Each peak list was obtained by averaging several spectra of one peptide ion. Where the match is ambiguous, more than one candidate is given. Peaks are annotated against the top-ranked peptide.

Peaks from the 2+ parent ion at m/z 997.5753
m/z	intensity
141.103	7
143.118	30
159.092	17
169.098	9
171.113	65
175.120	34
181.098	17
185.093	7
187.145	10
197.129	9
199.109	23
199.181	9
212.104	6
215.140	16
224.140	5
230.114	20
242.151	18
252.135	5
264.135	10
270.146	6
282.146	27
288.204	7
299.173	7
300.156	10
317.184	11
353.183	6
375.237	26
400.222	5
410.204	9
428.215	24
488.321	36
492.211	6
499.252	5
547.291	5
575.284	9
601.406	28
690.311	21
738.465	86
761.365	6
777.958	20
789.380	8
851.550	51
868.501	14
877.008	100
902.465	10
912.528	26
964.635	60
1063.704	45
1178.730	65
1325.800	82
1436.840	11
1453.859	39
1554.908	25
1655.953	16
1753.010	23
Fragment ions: 877.008 (y15^2); 738.465 (y6); 1325.800 (y11); 1178.730 (y10); 171.113 (b2); 964.635 (y8); 851.550 (y7); 1063.704 (y9); 1453.859 (y12); 488.321 (y4); 175.120 (y1); 143.118 (a2); 601.406 (y5); 282.146 (int PTT-H2O); 375.237 (y3); 912.528 (y16^2); 1554.908 (y13); 428.215 (int PTTQ); 199.109 (int PT); 1753.010 (y15); 690.311 (int PTTQFD); 777.958 (y13^2); 230.114 (int TQ); 242.151 (b3); 181.098 (int PT-H2O); 1655.953 (y14); 868.501 (y15-NH3^2); 1436.840 (y12-NH3); 300.156 (int PTT); 575.284 (int PTTQF); 169.098 (int AP); 288.204 (y2); 141.103 (int AP-CO); 212.104 (int TQ-H2O); 270.146 (int APT); 492.211 (int TQFD); 252.135 (int APT-H2O); 224.140 (b3-H2O)
Possible identities: {"GLAPTTQFDVLIHILSLR": "99%"}
Modified residues: none
Theoretical neutral mass: 1993.1360 Da
Explained intensity: 88%
Backbone bonds with an ion: 16 of 17
Source protein: Dye-decolorizing peroxidase YfeX (yfeX, P76536)
Residues: 85-102
Species: Escherichia coli

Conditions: Organism: Escherichia coli. These are HCD spectra.